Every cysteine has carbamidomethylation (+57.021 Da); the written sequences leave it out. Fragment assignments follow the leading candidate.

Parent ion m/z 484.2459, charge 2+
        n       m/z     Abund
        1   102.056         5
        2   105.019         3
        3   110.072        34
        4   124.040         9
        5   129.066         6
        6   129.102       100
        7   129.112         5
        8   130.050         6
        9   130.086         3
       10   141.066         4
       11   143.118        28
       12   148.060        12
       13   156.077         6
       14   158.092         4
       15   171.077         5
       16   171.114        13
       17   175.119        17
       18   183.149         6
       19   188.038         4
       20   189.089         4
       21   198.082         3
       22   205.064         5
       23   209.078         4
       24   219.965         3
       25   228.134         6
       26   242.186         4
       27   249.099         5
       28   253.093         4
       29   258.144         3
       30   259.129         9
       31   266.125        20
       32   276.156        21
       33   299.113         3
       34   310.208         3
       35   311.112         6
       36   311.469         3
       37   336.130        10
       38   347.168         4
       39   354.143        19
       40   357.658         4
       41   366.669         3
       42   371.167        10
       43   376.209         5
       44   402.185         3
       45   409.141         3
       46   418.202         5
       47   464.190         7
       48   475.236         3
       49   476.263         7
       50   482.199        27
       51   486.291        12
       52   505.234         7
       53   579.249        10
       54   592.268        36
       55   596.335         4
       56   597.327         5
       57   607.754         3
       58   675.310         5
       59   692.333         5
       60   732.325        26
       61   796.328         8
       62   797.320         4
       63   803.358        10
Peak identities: {"y1": 148.060, "y2": 276.156, "y4": 486.291, "y6^2": 376.209, "b3": 354.143, "b4": 482.199, "b5": 579.249, "b6": 692.333, "y1-18": 130.050, "y2-18": 258.144, "y2-17": 259.129, "y5-18": 596.335, "y5-17": 597.327, "b3-18": 336.130, "b4-18": 464.190, "b6-17": 675.310, "a2": 189.089, "parent-18^2": 475.236, "internal HQPI": 476.263, "immonium E": 102.056, "immonium H": 110.072}
Putative peptide: TDHQPIKE
Posterior probability: 0.99
Not ruled out: none close
Monoisotopic mass: 966.4771 Da
Matched intensity: 34%
Cleavages seen: 6 of 7
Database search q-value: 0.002
Neutral mass: 966.477 Da
Cleavage: one end was not made by the enzyme
Residues whose order the peaks leave open: T1-D2

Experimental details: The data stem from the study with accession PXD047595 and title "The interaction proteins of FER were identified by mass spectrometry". Origin (species): Arabidopsis thaliana. The protease used was trypsin. Measured on Q Exactive Plus (HCD).